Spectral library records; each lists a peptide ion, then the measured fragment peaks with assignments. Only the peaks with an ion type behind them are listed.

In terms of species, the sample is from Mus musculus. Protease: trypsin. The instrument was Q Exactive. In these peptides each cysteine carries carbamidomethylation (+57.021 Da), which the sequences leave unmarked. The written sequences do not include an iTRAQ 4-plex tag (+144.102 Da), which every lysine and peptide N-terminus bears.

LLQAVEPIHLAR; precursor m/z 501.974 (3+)
101.071 <5> [immonium Q] 102.055 <10> [immonium E]
110.071 <25> [immonium H] 143.118 <4> [int AV-CO]
145.108 <15> [intact tag] 158.092 <5> [y1-NH3]
171.113 <3> [int AV] 175.119 <29> [y1]
183.149 <16> [int PI-CO] 201.124 <2> [int VE-CO]
211.144 <3> [int PI] 223.155 <9> [int IH-CO]
229.118 <2> [int VE] 230.198 <6> [a1]
242.150 <5> [int LQ] 246.156 <14> [y2]
248.653 <29> [y4++] 251.150 <17> [int IH]
258.193 <17> [b1] 305.195 <4> [y5++]
313.186 <3> [int LQA] 322.188 <2> [int HLA]
342.213 <2> [y3-NH3] 348.203 <10> [int PIH]
353.721 <9> [y6++] 359.240 <30> [y3]
364.234 <2> [int IHL] 371.277 <18> [b2]
409.238 <6> [y7-H2O++] 471.341 <10> [a3]
479.273 <10> [y4-NH3] 496.299 <66> [y4]
499.336 <72> [b3] 532.325 <3> [int PIHLA]
542.379 <8> [a4] 553.347 <3> [b4-NH3]
570.373 <100> [b4] 609.383 <21> [y5]
641.447 <4> [a5] 669.442 <22> [b5]
689.410 <7> [y6-NH3] 706.436 <85> [y6]
798.485 <19> [b6] 817.468 <11> [y7-H2O]
835.480 <19> [y7] 934.548 <6> [y8]
1005.584 <5> [y9]
ID confidence: 0.99

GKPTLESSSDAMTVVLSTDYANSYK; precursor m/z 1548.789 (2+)
136.075 <4> [immonium Y] 145.109 <26> [intact tag]
174.135 <3> [a1] 201.123 <3> [int TV]
251.101 <3> [int SY] 291.214 <76> [y1]
300.192 <3> [int TVV] 370.256 <3> [int KP]
441.233 <7> [int PTLE] 446.332 <55> [a2]
454.278 <59> [y2] 474.327 <100> [b2]
523.300 <7> [y3-H2O] 528.267 <3> [int PTLES]
541.310 <58> [y3] 571.379 <5> [b3]
637.338 <4> [y4-H2O] 638.326 <13> [y4-NH3]
644.434 <8> [a4] 654.418 <26> [b4-H2O]
655.353 <44> [y4] 672.429 <16> [b4]
708.379 <4> [y5-H2O] 709.360 <5> [y5-NH3]
726.391 <36> [y5] 746.882 <9> [b12++]
757.517 <26> [a5] 767.501 <7> [b5-H2O]
785.516 <24> [b5] 788.399 <38> [b13-H2O++]
797.406 <11> [b13++] 837.933 <8> [b14-H2O++]
872.429 <9> [y6-NH3] 886.561 <12> [a6]
889.454 <60> [y6] 914.556 <40> [b6]
973.593 <4> [a7] 983.580 <9> [b7-H2O]
984.568 <3> [b7-NH3] 987.454 <3> [y7-NH3]
1001.586 <9> [b7] 1004.480 <15> [y7]
1070.611 <4> [b8-H2O] 1088.502 <4> [y8-NH3]
1105.527 <9> [y8] 1157.646 <4> [b9-H2O]
1174.544 <3> [y9-H2O] 1175.540 <5> [y9-NH3]
1192.557 <21> [y9] 1272.664 <4> [b10-H2O]
1288.622 <3> [y10-NH3] 1290.679 <26> [b10]
1305.640 <13> [y10] 1361.710 <12> [b11]
1404.710 <7> [y11] 1492.757 <7> [b12]
1575.803 <4> [b13-H2O] 1593.811 <3> [b13]
1604.816 <3> [y13] 1692.868 <4> [b14]
ID confidence: 0.99

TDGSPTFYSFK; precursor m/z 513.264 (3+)
120.081 <83> [immonium F] 136.076 <100> [immonium Y]
145.109 <21> [intact tag] 171.113 <4> [int PT-CO]
181.097 <5> [int PT-H2O] 199.108 <8> [int PT]
246.157 <7> [b1] 291.215 <78> [y1]
361.183 <10> [b2] 418.205 <6> [b3]
438.284 <43> [y2] 477.244 <12> [a4]
487.227 <35> [b4-H2O] 505.238 <57> [b4]
507.307 <5> [y3-H2O] 525.316 <69> [y3]
670.365 <5> [y4-H2O] 685.328 <45> [b6-H2O]
688.379 <30> [y4] 703.339 <20> [b6]
832.394 <6> [b7-H2O] 850.406 <8> [b7]
ID confidence: 0.99

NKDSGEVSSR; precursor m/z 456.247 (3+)
112.087 <8> [immonium R-NH3] 145.109 <42> [intact tag]
157.108 <6> [y1-H2O] 158.092 <13> [y1-NH3]
175.119 <100> [y1] 245.125 <5> [y2-NH3]
323.692 <27> [b3++] 349.183 <5> [y3]
448.252 <5> [y4] 460.241 <13> [b6++]
554.790 <5> [y9++] 721.348 <15> [y7]
836.377 <5> [y8] 919.477 <6> [b6]
ID confidence: 0.90